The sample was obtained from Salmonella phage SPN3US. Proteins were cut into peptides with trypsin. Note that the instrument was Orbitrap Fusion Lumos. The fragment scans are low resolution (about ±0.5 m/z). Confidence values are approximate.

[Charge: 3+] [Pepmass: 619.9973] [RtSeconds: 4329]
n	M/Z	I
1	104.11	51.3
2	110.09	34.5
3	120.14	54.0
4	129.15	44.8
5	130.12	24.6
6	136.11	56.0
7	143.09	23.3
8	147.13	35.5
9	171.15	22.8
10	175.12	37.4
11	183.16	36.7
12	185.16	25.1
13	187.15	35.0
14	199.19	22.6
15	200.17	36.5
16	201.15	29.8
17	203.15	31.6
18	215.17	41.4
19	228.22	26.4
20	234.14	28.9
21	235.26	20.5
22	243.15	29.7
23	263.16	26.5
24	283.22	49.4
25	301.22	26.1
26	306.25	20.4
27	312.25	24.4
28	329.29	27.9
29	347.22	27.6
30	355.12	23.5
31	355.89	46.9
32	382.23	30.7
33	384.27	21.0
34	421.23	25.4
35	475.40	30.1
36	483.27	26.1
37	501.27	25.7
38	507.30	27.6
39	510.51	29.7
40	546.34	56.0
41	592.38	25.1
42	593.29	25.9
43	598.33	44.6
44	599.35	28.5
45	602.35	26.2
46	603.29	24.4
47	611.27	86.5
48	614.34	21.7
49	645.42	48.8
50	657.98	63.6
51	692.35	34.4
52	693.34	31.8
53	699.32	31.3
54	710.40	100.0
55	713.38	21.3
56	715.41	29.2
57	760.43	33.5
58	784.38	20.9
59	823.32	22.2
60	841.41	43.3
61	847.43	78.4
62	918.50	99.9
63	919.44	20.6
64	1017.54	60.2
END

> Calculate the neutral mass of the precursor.
With 1.00728 as the proton mass, (m/z − 1.00728) × 3 = 1856.970 Da.

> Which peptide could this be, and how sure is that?
QVTPGQVMVASDVAQLSK
Match probability: 0.99

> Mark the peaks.
imm M at 104.11, y1-H2O at 129.15, y1 at 147.13, a2 at 200.17, b2 at 228.22, y2 at 234.14, a3 at 301.22, b3-NH3 at 312.25, b3 at 329.29, y3 at 347.22, b8++ at 421.23, y4 at 475.40, b5 at 483.27, y5 at 546.34, b6-H2O at 593.29, b12-H2O++ at 598.33, b6 at 611.27, p-H2O+++ at 614.34, y6 at 645.42, b14++ or b7-H2O at 692.35, b7 at 710.40, y7 at 760.43, b8 at 841.41, y8 at 847.43, y9 at 918.50, y9 isotope at 919.44, y10 at 1017.54

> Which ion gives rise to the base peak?
The identity of the m/z 710.40 peak is b7: the first 7 residues (QVTPGQV), charge 1+.